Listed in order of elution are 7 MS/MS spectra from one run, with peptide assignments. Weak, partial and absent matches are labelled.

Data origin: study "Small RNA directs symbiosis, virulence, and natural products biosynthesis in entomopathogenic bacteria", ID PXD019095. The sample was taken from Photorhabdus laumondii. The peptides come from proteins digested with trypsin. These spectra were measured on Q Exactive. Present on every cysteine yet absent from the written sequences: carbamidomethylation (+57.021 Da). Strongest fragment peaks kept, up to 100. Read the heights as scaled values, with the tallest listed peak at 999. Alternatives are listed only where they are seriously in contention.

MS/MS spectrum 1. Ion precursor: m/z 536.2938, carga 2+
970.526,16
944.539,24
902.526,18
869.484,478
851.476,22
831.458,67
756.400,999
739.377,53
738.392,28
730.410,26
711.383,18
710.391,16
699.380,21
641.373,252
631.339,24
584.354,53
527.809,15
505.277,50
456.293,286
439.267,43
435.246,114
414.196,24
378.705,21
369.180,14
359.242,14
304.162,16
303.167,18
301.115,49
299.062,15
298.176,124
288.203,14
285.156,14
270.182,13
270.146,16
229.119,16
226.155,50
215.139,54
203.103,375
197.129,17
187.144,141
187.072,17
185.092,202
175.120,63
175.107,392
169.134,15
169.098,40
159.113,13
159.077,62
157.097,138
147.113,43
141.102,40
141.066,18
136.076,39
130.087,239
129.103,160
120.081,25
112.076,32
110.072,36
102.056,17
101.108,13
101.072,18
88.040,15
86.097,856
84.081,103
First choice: SDRPRRER
P(correct): 0.60
Not ruled out: -
Measured neutral mass: 1070.573 Da
Identified fragments:
88.040  immonium D
102.056  immonium E
175.120  y1
304.162  y2
435.246  y6 2+
851.476  y6-H2O
869.484  y6

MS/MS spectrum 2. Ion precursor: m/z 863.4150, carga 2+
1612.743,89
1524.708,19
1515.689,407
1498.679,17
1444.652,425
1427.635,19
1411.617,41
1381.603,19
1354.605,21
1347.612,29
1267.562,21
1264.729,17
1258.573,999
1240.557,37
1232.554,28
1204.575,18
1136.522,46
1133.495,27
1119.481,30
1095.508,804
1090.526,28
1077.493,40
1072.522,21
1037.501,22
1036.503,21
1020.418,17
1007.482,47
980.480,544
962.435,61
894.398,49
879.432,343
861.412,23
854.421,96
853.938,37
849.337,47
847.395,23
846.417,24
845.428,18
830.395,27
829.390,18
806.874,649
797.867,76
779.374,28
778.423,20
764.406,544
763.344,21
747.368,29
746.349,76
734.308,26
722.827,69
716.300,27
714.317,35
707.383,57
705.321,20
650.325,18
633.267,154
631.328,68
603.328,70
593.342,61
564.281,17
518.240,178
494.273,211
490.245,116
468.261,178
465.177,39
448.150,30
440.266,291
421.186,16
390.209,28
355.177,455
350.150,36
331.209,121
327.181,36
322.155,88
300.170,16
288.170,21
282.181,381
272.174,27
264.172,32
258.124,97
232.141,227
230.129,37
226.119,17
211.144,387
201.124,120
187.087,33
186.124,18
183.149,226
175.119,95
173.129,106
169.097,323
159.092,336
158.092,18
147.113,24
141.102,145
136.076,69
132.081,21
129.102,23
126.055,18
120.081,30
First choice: none found
Measured neutral mass: 1724.815 Da

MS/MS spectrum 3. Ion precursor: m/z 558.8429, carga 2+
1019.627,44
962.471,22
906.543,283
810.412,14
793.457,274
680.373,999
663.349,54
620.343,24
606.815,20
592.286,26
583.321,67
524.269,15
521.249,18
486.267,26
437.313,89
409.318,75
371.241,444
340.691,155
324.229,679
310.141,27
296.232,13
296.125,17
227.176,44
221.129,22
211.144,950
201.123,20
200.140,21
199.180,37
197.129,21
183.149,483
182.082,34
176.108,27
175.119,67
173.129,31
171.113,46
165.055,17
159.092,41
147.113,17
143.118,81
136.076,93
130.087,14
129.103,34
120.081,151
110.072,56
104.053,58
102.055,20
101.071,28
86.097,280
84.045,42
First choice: no confident match
Measured neutral mass: 1115.671 Da

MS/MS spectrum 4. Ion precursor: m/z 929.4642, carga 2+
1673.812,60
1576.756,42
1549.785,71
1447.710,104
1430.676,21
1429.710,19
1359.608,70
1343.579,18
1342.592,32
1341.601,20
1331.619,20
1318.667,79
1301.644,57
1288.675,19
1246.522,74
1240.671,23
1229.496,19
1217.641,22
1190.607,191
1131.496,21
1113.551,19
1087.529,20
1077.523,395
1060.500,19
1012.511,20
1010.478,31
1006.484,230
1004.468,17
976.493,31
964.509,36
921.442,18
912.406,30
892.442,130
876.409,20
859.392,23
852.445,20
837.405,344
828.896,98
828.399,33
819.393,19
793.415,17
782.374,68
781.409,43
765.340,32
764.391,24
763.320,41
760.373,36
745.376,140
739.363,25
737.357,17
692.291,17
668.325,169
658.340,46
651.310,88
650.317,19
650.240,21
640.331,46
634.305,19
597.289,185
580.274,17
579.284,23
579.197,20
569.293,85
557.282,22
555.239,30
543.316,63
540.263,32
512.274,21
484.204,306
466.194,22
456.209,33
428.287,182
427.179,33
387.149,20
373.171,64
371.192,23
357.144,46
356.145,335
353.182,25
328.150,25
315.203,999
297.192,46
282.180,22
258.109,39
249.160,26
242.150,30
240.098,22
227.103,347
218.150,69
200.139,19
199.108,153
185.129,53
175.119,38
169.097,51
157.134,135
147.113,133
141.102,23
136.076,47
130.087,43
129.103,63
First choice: unknown
Measured neutral mass: 1856.914 Da

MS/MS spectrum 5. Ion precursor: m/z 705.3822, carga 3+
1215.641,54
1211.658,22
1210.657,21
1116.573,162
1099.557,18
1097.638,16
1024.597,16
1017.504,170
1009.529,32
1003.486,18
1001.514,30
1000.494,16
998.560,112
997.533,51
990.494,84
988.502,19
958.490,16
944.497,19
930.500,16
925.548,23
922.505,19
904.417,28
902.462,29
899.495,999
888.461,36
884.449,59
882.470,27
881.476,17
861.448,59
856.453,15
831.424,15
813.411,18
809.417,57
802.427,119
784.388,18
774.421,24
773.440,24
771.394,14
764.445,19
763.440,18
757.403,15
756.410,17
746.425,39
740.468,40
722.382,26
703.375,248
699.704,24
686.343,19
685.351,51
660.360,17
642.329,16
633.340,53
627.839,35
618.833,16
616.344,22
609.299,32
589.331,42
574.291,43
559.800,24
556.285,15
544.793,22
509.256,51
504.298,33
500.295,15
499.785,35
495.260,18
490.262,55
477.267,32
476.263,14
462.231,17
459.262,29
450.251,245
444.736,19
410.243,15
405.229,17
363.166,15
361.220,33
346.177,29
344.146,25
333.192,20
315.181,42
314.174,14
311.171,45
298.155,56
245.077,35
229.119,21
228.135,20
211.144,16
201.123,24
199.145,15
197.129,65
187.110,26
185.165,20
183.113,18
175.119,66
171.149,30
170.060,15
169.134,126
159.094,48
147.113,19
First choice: no confident match
Measured neutral mass: 2113.125 Da

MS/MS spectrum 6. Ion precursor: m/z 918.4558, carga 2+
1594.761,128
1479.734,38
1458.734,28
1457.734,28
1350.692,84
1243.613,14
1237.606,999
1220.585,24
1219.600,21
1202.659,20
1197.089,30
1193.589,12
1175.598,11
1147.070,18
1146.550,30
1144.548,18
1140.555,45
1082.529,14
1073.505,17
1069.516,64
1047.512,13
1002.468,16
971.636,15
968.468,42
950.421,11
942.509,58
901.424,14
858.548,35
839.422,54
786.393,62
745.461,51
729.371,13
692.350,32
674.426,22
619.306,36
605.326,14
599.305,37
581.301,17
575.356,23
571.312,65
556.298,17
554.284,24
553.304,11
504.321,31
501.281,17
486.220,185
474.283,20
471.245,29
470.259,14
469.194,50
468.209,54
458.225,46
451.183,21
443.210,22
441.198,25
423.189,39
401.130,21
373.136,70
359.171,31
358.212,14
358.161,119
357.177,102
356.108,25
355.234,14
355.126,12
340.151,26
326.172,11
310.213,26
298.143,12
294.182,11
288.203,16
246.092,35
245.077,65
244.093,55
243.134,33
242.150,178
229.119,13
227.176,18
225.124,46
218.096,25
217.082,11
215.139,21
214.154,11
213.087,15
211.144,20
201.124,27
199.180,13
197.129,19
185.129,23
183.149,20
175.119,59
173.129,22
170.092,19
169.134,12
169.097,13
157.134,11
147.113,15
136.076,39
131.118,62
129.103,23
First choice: none found
Measured neutral mass: 1834.897 Da

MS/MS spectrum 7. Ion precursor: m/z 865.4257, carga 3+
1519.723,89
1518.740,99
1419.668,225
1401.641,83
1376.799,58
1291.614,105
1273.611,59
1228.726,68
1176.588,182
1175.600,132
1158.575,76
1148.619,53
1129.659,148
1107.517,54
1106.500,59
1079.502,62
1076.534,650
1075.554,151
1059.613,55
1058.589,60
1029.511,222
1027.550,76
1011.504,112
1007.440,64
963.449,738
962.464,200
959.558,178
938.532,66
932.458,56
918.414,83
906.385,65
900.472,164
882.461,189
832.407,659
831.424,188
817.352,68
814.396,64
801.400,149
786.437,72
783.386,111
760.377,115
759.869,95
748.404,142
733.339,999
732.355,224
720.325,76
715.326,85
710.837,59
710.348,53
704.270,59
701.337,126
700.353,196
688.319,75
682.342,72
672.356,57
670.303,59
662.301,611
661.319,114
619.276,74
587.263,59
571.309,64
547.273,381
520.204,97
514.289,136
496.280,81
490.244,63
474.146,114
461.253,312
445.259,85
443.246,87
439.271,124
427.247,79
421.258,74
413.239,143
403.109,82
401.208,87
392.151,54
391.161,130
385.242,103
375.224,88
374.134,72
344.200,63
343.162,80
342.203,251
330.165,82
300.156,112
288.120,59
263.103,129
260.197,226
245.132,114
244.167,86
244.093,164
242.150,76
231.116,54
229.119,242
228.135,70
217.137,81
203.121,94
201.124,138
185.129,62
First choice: unknown
Measured neutral mass: 2593.255 Da